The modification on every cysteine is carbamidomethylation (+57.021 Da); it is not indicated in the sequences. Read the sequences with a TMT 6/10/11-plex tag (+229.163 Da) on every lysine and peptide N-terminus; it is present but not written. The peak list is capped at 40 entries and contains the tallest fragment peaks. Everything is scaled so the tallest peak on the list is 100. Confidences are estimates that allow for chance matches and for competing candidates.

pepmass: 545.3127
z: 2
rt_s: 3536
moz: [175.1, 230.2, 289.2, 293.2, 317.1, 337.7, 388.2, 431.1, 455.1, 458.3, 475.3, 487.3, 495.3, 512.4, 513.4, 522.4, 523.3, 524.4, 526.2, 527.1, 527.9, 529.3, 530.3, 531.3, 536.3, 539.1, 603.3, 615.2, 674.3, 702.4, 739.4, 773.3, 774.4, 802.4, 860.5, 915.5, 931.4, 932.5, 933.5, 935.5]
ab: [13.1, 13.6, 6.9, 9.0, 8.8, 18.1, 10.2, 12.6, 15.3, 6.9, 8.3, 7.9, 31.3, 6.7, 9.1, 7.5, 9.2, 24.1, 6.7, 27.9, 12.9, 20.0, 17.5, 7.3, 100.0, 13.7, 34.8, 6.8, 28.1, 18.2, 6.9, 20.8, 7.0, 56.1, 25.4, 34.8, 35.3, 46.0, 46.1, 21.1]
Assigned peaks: {"y1": 175.1, "y4": 487.3, "y5": 615.2, "y6": 702.4, "y7": 773.3, "b1": 317.1, "b2": 388.2, "b3": 475.3, "b4": 603.3, "b5": 674.3, "b6": 802.4, "b7": 915.5, "b3-NH3": 458.3, "a1": 289.2, "precursor-H2O++": 536.3}
Call: SASQAQLR (99%)
Theoretical neutral mass: 1088.6141 Da | Explained intensity: 45% | Bond coverage: 7 of 7 | From protein: Fumarylacetoacetase (Fah, P25093) | Location: 90-97 | Species: Rattus norvegicus | Precursor neutral mass: 1088.611 Da | Cleavage: one end was not made by the enzyme | Order taken from the database: none

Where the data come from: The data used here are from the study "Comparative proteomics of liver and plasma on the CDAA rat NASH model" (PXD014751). The sample under study is from Rattus norvegicus. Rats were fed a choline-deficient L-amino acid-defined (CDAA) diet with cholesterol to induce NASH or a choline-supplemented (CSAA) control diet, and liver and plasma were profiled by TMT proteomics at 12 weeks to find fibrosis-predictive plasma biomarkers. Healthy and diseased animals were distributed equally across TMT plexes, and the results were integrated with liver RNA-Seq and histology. Experimental condition: strain: Han Wistar (RjHan:WI); time: 12 weeks on diet; diet: CDAA and CSAA animals mixed in one TMT plex. The sample was digested using trypsin. Instrument used: Orbitrap Fusion Lumos. Fragmentation used: CID. Fragment tolerance: 0.5 m/z.